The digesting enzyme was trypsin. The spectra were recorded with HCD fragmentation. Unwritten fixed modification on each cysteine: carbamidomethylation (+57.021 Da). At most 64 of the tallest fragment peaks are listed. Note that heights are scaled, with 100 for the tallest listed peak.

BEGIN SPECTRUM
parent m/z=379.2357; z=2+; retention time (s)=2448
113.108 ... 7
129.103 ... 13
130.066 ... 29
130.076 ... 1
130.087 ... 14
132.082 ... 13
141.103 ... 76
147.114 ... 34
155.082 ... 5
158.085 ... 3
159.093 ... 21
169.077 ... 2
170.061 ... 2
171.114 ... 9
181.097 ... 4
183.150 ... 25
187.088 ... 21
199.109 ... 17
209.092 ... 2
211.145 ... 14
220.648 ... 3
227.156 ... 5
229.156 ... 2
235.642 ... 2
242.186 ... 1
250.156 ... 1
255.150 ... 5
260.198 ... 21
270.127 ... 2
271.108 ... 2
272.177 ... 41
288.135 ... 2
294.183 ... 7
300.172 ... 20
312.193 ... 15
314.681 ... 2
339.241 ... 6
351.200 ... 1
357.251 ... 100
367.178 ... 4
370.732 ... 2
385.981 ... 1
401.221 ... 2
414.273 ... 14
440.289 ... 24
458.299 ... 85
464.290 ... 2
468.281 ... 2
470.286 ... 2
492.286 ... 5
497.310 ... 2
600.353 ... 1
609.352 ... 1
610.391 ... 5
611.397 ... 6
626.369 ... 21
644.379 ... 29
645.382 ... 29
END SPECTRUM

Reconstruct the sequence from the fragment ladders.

At charge 2+, a precursor m/z of 379.2357 gives a neutral mass of 756.457 Da.

y fragments, read from the C-terminus, starting with one water and one proton (19.018):
y1 147.114: +128.096 = K
y2 260.198: +113.084 = L/I
y3 357.251: +97.053 = P
y4 458.299: +101.048 = T
y5 644.379: +186.080 = W
What is left from the last y ion to MH+: 113.09 = L/I

b series (read from the N-terminus; start 1.007, a proton):
b2 300.172: +299.165 = possibly L/I + W (order not shown)
b3 401.221: +101.049 = T
Taking water and the last b ion from MH+ leaves 338.23 = an unresolved gap

For the matched peptide, LWTPIK, the calculated mass is 756.453 Da. The ladders do not distinguish L from I.

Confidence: very strong
Labelled peaks:
| m/z | ion |
|---|---|
| 129.103 | y(1)-H2O |
| 130.087 | y(1)-NH3 |
| 147.114 | y(1) |
| 159.093 | W immonium |
| 171.114 | int. TP-CO |
| 181.097 | int. TP-H2O |
| 183.150 | int. PI-CO |
| 199.109 | int. TP |
| 211.145 | int. PI |
| 220.648 | y(4)-H2O 2+ |
| 242.186 | y(2)-H2O |
| 260.198 | y(2) |
| 270.127 | int. WT-H2O |
| 272.177 | a(2) |
| 288.135 | int. WT |
| 294.183 | int. TPI-H2O |
| 300.172 | b(2) |
| 312.193 | int. TPI |
| 339.241 | y(3)-H2O |
| 357.251 | y(3) |
| 401.221 | b(3) |
| 440.289 | y(4)-H2O |
| 458.299 | y(4) |
| 626.369 | y(5)-H2O |
| 644.379 | y(5) |